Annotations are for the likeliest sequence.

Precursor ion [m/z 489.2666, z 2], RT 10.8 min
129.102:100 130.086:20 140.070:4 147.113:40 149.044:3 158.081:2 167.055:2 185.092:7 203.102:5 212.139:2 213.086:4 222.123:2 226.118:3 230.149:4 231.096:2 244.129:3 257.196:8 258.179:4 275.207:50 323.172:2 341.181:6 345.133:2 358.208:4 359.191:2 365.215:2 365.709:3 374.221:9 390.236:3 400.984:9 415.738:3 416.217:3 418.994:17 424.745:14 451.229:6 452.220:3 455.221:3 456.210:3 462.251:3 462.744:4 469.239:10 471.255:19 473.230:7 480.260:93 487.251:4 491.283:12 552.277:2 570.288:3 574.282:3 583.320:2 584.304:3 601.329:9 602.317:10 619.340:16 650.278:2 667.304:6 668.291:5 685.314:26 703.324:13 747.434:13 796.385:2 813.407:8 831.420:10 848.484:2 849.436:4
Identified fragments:
129.102	y1-H2O
130.086	y1-NH3
147.113	y1
203.102	a2
212.139	int(TK-H2O)
213.086	b2-H2O
230.149	int(TK)
231.096	b2
244.129	b4++
257.196	y2-H2O
258.179	y2-NH3
275.207	y2
341.181	b3-H2O
358.208	int(TKQ)
359.191	b3
365.215	y6-H2O++
365.709	y6-NH3++
374.221	y6++
390.236	y3
415.738	y7-H2O++
416.217	b7++
424.745	y7++
469.239	b4-H2O
480.260	prec-H2O++
487.251	b4
491.283	y4
570.288	b5-H2O
601.329	y5-H2O
602.317	y5-NH3
619.340	y5
685.314	b6-H2O
703.324	b6
747.434	y6
813.407	b7-H2O
831.420	b7
848.484	y7
Interpretation: ETKQTDKK
Reliability: almost certain
Next best: none close
PTMs: none
Theoretical neutral mass: 976.5189 Da
Explained intensity: 81%
Residues whose order the peaks leave open: none

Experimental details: The sample analysed here came from Dicentrarchus labrax. Conditions of this sample: material: blood serum. Cleaved with trypsin. For these measurements the instrument was Orbitrap Exploris 480.